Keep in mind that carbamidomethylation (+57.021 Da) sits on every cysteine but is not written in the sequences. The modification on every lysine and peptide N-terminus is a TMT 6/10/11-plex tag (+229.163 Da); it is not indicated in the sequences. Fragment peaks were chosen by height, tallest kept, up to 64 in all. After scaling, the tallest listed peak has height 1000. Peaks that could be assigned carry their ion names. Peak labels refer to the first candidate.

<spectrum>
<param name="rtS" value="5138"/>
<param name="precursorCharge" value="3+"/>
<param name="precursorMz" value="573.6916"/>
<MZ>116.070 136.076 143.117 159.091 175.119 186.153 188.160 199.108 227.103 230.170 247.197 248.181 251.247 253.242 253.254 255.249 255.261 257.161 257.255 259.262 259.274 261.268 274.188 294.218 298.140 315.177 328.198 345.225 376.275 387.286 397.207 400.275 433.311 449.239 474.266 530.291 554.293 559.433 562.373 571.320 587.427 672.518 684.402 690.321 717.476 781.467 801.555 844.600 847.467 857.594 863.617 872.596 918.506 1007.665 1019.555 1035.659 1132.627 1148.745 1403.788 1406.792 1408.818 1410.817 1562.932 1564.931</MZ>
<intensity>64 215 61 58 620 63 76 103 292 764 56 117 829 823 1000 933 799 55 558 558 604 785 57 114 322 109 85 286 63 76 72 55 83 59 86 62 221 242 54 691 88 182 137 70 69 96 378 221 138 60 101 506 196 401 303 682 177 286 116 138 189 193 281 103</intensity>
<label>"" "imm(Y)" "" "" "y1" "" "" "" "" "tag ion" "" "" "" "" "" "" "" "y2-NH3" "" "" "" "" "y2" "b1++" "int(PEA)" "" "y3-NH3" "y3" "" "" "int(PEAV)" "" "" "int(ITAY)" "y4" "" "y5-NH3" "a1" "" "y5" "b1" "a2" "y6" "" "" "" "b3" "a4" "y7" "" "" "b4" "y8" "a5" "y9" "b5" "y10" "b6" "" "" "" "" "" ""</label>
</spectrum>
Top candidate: KITAYIPEAVR (99%)
Modified residues: only the fixed ones
Chemical formula: C74[13C]8H137N17[15N]2O20
Calculated mass: 1718.0496 Da
Backbone bonds with an ion: 10 of 10
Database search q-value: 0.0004
Protein: Vitellogenin (MGAL_10B083961, A0A8B6F3S5)
Measured neutral mass: 1718.053 Da
Residues the ladder does not order: none

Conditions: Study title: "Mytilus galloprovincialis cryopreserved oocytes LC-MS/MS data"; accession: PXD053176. Sample species: Mytilus galloprovincialis. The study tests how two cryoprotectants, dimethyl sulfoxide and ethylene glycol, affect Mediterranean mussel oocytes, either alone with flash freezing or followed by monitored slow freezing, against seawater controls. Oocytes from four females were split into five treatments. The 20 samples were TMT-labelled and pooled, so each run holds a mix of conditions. Experimental condition: material: oocytes; multiplexed conditions: seawater control, DMSO 1.5 M, ethylene glycol 1.5 M, each cryoprotectant with flash freezing or monitored slow freezing; fraction: 8. enzyme=trypsin. The mass spectrometer was LTQ Orbitrap Elite.